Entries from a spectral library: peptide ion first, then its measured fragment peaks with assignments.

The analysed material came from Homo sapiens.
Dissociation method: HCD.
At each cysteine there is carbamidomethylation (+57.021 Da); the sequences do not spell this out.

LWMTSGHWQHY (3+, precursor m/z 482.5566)
```
* 101.0720/9 "immonium Q"
* 102.0559/4
* 104.0540/52 "immonium M"
* 110.0724/53 "immonium H"
* 113.1082/8
* 120.0819/17
* 129.1031/11
* 130.0664/11
* 132.0820/19
* 133.1286/7
* 136.0768/19 "immonium Y"
* 137.1174/14
* 141.1033/100
* 143.1187/4
* 149.0721/11
* 159.0792/4
* 159.0928/47 "immonium W"
* 160.0799/24
* 170.0612/8
* 182.0821/4 "y1"
* 187.0882/25
* 205.1023/15 "internal MT-28"
* 218.1015/4
* 219.0812/4
* 227.1560/4
* 233.0968/8 "internal MT"
* 249.1004/7
* 272.1778/45 "a2"
* 290.1338/10
* 300.1730/21 "b2"
* 301.1307/8 "y2-18"
* 319.1425/32 "y2"
* 372.1918/4
* 383.1708/4 "internal TSGH"
* 385.6731/7 "y5^2"
* 417.6866/4
* 430.1758/4 "y3-17"
* 447.2008/4 "y3"
* 452.2073/4 "internal HWQ"
* 457.7015/14 "y7^2"
* 469.2137/8
* 477.7133/4
* 486.2193/4
* 492.2160/4
* 508.2257/26 "y8^2"
* 514.2130/7
* 564.7407/11 "y9-18^2"
* 569.2473/4
* 573.7479/32 "y9^2"
* 596.2620/8
* 602.3242/9
* 606.3548/10
* 633.2753/13 "y4"
* 638.3440/14
* 658.2750/10 "y10-17^2"
* 666.7922/6 "y10^2"
* 667.2891/7 "y10^2 M+1"
* 697.3074/4
* 770.3389/10 "y5"
* 827.3638/4 "y6"
* 828.3522/12
* 834.3744/4
* 914.3958/23 "y7"
* 1015.4490/28 "y8"
```
Chance of being right: 99%

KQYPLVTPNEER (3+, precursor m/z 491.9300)
```
* 110.0720/8
* 120.0816/7 "b2-18^2"
* 129.1031/30
* 130.0869/7
* 136.0765/16 "immonium Y"
* 147.1135/12
* 171.1138/5 "internal TP-28"
* 175.1198/20 "y1"
* 185.0935/6
* 187.1453/7
* 199.1091/5 "internal TP"
* 201.0876/13
* 201.1249/5 "internal VT"
* 204.1353/17
* 211.1453/7 "internal PL"
* 213.0883/6
* 221.1048/11
* 226.1201/8
* 238.1206/6
* 249.0996/14
* 261.1575/10
* 304.1639/15 "y2"
* 310.2151/6 "internal PLV"
* 317.2198/12
* 322.6553/41 "y5^2"
* 350.1486/7
* 373.1795/8 "y6^2"
* 374.2100/7 "internal YPL"
* 413.1681/6
* 420.2272/10 "b3"
* 433.2084/6 "y3"
* 439.2263/11
* 480.2891/10
* 482.7429/7
* 485.2488/19
* 485.5820/23
* 488.2679/7
* 517.2787/7 "b4"
* 521.3113/8
* 530.2249/6 "y4-17"
* 547.2491/21 "y4"
* 551.3215/20
* 561.8029/11
* 562.3024/13
* 583.3609/8
* 596.2780/5
* 612.3240/14
* 612.8263/14
* 627.2754/6 "y5-17"
* 630.3653/42 "b5"
* 644.3030/100 "y5"
* 650.3584/9
* 662.3510/6
* 668.3752/25
* 680.3663/8
* 701.3247/6
* 729.4357/33 "b6"
* 737.3894/16 "precursor^2"
* 745.3526/25 "y6"
* 751.4019/12
* 767.4456/12
* 769.3301/9
* 844.4242/8 "y7"
* 896.4805/11
```
Chance of being right: 99%

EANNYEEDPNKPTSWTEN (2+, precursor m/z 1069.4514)
```
* 130.0653/27
* 133.0609/27 "y1"
* 136.0760/15 "immonium Y"
* 159.0918/29 "immonium W"
* 183.0763/22 "b2-18"
* 203.1026/30 "internal TE-28"
* 212.1028/14 "internal PN"
* 227.0657/25
* 229.0928/30 "internal NN"
* 231.0976/85 "internal TE"
* 244.0929/48 "y2-18"
* 250.1188/13
* 262.1036/17 "y2"
* 293.1127/14 "internal YE"
* 297.1201/31 "b3-18"
* 315.1297/13 "b3"
* 323.1710/16
* 340.1975/51 "internal PNK"
* 345.1391/11 "y3-18"
* 363.1512/41 "y3"
* 366.1401/16
* 392.1551/16 "internal NNY"
* 394.1347/18
* 411.1623/35 "b4-18"
* 412.1443/34 "b4-17"
* 429.1715/20 "b4"
* 444.2244/12
* 444.7447/16
* 472.2170/14 "internal PTSW"
* 529.2049/17
* 530.1932/19
* 538.2997/16 "internal PNKPT"
* 546.2319/14
* 547.2161/24
* 549.2283/17 "y4"
* 558.1836/16
* 573.2682/12 "internal PTSWT"
* 574.2255/65 "b5-18"
* 575.2143/47 "b5-17"
* 592.2349/43 "b5"
* 625.3300/13 "internal PNKPTS"
* 628.3287/24
* 686.2421/15
* 687.2312/14
* 703.2779/14
* 704.2563/16 "b6-17"
* 721.2797/14 "b6"
* 811.4081/31
* 817.3361/14 "y7-17"
* 834.3624/65 "y7"
* 912.4474/19
* 927.4338/13
* 962.4510/14 "y8"
* 965.3479/18 "b8"
* 1041.4940/21
* 1155.5432/13 "y10-18"
* 1156.5421/47
* 1157.5303/21
* 1173.5509/100 "y10"
* 1288.5854/37 "y11"
* 1417.6342/22 "y12"
* 1546.6602/19 "y13"
* 1547.6709/21 "y13 M+1"
* 1710.7217/12
```
Chance of being right: 99%